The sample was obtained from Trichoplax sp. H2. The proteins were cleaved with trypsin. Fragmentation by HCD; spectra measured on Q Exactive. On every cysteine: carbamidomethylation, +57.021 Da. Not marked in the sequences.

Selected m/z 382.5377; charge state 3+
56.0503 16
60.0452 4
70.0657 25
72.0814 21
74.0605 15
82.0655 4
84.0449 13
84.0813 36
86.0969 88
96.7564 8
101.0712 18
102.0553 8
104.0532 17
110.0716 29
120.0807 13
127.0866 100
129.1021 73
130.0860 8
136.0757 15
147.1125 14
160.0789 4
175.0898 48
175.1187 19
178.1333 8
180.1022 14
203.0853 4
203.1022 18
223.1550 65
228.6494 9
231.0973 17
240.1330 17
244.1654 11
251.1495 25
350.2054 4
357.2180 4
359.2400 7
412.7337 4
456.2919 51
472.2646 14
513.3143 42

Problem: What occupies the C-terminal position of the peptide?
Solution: Arginine, written R.

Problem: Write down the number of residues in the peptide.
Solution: A total of 10 residues.

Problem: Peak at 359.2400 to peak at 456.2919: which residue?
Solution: A residue mass of 97.0528, that of proline (P), matches the observed gap of 97.0519.

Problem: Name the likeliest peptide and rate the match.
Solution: AMTEEKPALR
Estimated probability: 99%
Alternatives: none

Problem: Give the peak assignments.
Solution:
175.1187,y_1
359.2400,y_3
456.2919,y_4
228.6494,y_4++
357.2180,y_6++
472.2646,y_8++
203.0853,b_2
412.7337,y_7-H2O++
175.0898,a_2
70.0657,imm(P)
74.0605,imm(T)
84.0449,imm(E-H2O)
84.0813,imm(K-NH3)
86.0969,imm(L/I)
102.0553,imm(E)
104.0532,imm(M)

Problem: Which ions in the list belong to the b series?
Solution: b2.

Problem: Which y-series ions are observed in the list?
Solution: y1, y3, y4, y6 and y8.

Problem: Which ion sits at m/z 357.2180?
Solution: The ion y_6++ gives the peak at m/z 357.2180; it corresponds to the last 6 residues (EKPALR), charge 2+.